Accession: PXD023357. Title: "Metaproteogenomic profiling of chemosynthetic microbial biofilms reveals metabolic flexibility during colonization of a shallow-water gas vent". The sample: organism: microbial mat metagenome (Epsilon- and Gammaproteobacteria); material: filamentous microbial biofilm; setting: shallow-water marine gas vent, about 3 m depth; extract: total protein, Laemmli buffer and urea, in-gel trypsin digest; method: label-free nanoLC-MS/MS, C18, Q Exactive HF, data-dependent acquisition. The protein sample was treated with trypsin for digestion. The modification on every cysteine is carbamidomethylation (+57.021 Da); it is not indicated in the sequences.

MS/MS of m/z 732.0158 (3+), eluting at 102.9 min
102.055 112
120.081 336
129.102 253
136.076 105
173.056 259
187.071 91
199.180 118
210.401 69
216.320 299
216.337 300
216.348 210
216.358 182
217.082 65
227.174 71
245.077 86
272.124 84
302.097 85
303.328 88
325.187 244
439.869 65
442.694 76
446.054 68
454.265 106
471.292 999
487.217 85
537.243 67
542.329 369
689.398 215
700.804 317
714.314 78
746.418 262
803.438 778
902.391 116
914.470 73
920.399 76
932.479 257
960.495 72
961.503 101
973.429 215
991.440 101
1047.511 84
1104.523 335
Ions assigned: imm. E at 102.055; imm. F at 120.081; y1-H2O at 129.102; DG internal at 173.056; GE internal at 187.071; a2 at 199.180; ES internal at 217.082; b2 at 227.174; DE internal at 245.077; VGD internal at 272.124; GDE internal at 302.097; PNL internal at 325.187; y4-NH3 at 454.265; y4 at 471.292; y5 at 542.329; y6 at 689.398; b7-H2O at 714.314; y7 at 746.418; y8 at 803.438; b9-H2O at 902.391; y9-H2O at 914.470; b9 at 920.399; y9 at 932.479; b10-H2O at 973.429; b10 at 991.440; y10 at 1047.511; y11 at 1104.523
Putative peptide: IIDGM(+15.99)GESTAVGDEGGFAPNLK
Estimated confidence: 99%
Alternatives: none in contention
PTMs: oxidation on M5
Elemental formula: C93H148N24O35S
Monoisotopic mass: 2193.0260 Da
Mass error: -0.2 ppm
Share of listed intensity explained: 74%
Order not shown by the fragments: D3-T9, P19-K22